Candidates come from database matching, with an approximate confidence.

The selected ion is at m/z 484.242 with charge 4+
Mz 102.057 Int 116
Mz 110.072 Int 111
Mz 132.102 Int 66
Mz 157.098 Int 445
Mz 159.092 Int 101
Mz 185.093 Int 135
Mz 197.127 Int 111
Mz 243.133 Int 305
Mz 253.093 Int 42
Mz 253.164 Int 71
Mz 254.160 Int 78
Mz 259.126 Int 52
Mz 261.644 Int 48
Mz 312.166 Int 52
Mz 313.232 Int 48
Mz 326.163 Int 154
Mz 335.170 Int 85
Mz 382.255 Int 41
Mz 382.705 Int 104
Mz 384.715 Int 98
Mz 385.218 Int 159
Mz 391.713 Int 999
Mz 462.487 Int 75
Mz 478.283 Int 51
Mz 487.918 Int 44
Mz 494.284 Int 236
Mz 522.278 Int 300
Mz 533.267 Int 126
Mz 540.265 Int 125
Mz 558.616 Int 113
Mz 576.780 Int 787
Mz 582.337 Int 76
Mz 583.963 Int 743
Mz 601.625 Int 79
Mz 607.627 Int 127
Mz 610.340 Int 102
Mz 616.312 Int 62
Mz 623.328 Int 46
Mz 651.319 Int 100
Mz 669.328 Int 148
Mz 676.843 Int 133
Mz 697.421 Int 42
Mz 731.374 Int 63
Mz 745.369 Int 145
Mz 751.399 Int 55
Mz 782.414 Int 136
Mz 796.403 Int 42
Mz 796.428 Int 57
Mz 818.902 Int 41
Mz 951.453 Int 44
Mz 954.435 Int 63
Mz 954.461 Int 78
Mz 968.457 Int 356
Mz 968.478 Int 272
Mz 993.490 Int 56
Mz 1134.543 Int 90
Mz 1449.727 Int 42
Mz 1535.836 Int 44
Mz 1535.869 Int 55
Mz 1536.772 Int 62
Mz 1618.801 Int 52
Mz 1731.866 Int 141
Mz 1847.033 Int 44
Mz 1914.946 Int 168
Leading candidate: SPPRKNGGWGDIRDHEL
P(correct): 99%
Modifications: none
Theoretical neutral mass: 1932.9555 Da
Matched intensity: 65%
Bonds covered: 8 of 16
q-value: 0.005
From protein: Alpha-1,6-mannosyl-glycoprotein 2-beta-N-acetylglucosaminyltransferase (MGAT2, Q10469)
Residues: 423-439
Species: Homo sapiens
Neutral mass: 1932.939 Da
Peak assignments: y6^2 (391.713); b11^2 (576.780); y15^3 (583.963); a2 (157.098); y2-H2O (243.133); internal IRDH (522.278); internal DIR (385.218); y5-H2O^2 (326.163); y5 (669.328); y15-H2O (1731.866); y6 (782.414); b2 (185.093); b15^3 (558.616); Imm-H (110.072); y6-H2O^2 (382.705); internal PRKNGG (610.340); Imm-W (159.092); y5-H2O (651.319); b11-H2O (1134.543); y5^2 (335.170); b16^3 (601.625); y8 (954.461); internal PR (254.160); y16^4 (462.487); y1 (132.102); b14 (1536.772); y16^3 (616.312); internal DH (253.093); internal PRK (382.255)

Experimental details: In terms of species, the sample is from Homo sapiens. No protease was used to prepare these peptides. Run on TripleTOF 5600.